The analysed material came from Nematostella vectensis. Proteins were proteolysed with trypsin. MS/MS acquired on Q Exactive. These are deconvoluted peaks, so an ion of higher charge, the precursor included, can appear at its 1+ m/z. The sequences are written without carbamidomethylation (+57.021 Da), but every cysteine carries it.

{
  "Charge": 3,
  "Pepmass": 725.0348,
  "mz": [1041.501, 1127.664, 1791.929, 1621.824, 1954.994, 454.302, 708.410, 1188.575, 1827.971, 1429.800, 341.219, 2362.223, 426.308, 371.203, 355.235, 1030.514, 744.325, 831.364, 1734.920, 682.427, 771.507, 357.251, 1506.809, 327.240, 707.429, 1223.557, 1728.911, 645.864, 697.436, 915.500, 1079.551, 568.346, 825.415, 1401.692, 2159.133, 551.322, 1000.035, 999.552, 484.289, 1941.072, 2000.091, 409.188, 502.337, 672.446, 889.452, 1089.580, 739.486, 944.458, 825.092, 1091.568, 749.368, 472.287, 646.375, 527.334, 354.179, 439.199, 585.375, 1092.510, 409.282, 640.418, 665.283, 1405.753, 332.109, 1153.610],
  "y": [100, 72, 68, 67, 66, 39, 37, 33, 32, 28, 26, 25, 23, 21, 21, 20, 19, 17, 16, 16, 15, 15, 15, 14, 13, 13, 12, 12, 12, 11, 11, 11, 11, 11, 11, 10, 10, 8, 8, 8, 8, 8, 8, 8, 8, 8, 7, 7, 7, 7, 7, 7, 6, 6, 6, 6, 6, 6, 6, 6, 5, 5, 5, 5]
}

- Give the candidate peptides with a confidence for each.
  1. AFYGIDTDYPCVVAVGLGKK (confidence 99%)

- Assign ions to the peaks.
  502.34 -> y5, 672.45 -> y7, 771.51 -> y8, 1127.66 -> y11, 645.86 -> y12++, 1405.75 -> y13, 1506.81 -> y14, 1621.82 -> y15, 1734.92 -> y16, 1791.93 -> y17, 1954.99 -> y18, 439.20 -> b4, 354.18 -> a3, 332.11 -> internal DTD, 341.22 -> internal AVGL